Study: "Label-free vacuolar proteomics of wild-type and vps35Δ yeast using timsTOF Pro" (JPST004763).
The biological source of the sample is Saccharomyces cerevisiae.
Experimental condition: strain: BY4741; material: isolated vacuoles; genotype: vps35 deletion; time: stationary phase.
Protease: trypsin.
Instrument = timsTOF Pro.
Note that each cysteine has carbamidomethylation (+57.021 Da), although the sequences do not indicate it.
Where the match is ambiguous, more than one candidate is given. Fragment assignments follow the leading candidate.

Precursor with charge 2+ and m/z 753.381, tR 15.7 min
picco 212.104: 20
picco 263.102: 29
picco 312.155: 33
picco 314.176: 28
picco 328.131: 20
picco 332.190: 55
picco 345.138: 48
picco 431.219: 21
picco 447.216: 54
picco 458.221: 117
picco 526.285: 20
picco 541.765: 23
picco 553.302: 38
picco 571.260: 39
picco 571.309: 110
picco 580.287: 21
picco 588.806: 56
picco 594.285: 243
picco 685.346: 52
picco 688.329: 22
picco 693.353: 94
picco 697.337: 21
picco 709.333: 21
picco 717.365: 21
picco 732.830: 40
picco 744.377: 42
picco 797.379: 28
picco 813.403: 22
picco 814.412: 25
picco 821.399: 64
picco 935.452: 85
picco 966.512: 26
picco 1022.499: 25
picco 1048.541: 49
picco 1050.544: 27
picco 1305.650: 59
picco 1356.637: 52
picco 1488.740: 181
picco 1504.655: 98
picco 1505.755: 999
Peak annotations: 1505.755 is prec, 594.285 is y5, 458.221 is b4, 571.309 is b5, 693.353 is y6, 935.452 is y8, 821.399 is y7, 1305.650 is y11, 588.806 is y10^2, 332.190 is y3, 447.216 is y4, 685.346 is b6, 1048.541 is y9, 345.138 is internal SEQ, 744.377 is prec-H2O^2, 553.302 is b5-H2O, 312.155 is b3-H2O, 263.102 is internal FD, 688.329 is y12-NH3^2, 813.403 is b7, 580.287 is y10-NH3^2
Interpretation: ISEQLNQVFDQGK, confident, 99%
Theoretical neutral mass: 1504.7522 Da | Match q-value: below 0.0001 | Taxon: Saccharomyces cerevisiae | Observed mass: 1504.747 Da | Order taken from the database: I1-S2, Q11-K13